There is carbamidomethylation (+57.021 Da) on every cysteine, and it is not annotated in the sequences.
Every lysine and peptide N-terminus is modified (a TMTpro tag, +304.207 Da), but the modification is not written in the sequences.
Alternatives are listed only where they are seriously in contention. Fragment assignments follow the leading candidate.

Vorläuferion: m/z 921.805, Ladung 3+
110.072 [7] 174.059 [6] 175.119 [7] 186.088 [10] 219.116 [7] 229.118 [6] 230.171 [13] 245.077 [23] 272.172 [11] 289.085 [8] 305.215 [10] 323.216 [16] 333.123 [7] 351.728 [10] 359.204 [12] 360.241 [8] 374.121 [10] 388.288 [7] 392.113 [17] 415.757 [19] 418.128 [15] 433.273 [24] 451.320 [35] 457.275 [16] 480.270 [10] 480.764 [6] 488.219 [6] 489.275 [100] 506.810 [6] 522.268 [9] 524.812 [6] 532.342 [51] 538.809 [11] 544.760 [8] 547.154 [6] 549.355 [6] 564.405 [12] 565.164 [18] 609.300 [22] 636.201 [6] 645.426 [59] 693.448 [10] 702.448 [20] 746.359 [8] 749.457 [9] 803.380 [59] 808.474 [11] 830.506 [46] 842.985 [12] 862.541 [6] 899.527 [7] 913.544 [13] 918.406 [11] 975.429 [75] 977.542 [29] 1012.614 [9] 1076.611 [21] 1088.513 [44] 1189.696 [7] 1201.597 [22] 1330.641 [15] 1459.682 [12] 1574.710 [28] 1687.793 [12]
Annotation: 175.119 -> y1 +R; 272.172 -> y2 +P; 359.204 -> y3 +S; 522.268 -> y4 +Y; 609.300 -> y5 +S; 746.359 -> y6 +H; 803.380 -> y7 +G; 918.406 -> y8 +D; 975.429 -> y9 +G; 488.219 -> y9^2; 1088.513 -> y10 +L; 544.760 -> y10^2; 1201.597 -> y11 +L; 1330.641 -> y12 +E; 1459.682 -> y13 +E; 1574.710 -> y14 +D; 1687.793 -> y15 +I; 433.273 -> b1 +Q; 532.342 -> b2 +V; 645.426 -> b3 +L; 702.448 -> b4 +G; 830.506 -> b5 +Q; 977.542 -> b6 +M[Oxidation]; 1076.611 -> b7 +V; 1189.696 -> b8 +I; 913.544 -> b6-CH4SO; 1012.614 -> b7-CH4SO; 186.088 -> int. GQ; 229.118 -> int. ID; 245.077 -> int. DE; 333.123 -> int. GQM[Oxidation]; 374.121 -> int. DEE; 110.072 -> imm. H; 305.215 -> cleaved tag
Matches:
- QVLGQM[Oxidation]VIDEELLGDGHSYSPR (0.99)
Mods: oxidation on M6; Theoretical neutral mass: 2762.3870 Da; Intensity explained: 63%; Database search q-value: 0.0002; Source protein: Proteasome subunit beta type-4 (PSMB4, P28070); Protein's organism: Homo sapiens; Order not fixed by the main ion series: none

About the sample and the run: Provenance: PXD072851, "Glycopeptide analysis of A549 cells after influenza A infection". Conditions of this sample: organism: Homo sapiens; influenza A virus; strain: A549; material: cells; fraction: F13. Peptides were generated by digestion with trypsin. Dissociation method: HCD.